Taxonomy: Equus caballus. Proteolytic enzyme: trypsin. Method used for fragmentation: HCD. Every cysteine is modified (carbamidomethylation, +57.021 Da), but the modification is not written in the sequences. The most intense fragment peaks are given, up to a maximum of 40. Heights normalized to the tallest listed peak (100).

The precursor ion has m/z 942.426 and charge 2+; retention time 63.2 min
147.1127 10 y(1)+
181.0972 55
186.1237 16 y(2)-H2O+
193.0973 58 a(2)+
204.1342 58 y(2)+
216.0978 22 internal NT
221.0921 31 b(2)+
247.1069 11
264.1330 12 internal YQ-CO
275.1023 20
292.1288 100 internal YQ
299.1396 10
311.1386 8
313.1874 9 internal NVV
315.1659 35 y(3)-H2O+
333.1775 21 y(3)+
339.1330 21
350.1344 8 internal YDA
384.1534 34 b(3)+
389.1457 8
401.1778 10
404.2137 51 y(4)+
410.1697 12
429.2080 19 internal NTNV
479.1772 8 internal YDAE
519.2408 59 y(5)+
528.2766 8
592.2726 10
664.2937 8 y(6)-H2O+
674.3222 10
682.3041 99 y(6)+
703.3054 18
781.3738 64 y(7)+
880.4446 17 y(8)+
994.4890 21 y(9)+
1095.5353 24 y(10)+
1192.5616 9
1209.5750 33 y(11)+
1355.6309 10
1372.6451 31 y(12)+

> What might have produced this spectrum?
GYYQYNTNVVYDAEGK
Reliability: high
Not ruled out: n/a

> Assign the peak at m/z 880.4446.
The peak at m/z 880.4446 is the ion y(8)+, which here means the last 8 residues (VVYDAEGK), charge 1+.

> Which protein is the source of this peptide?
Vanin 2 (VNN1, A0A5F5Q314), residues 157 to 172; the same sequence is also encoded elsewhere (other genes: 1).

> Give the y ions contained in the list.
y1, y2, y3, y4, y5, y6, y7, y8, y9, y10, y11 and y12.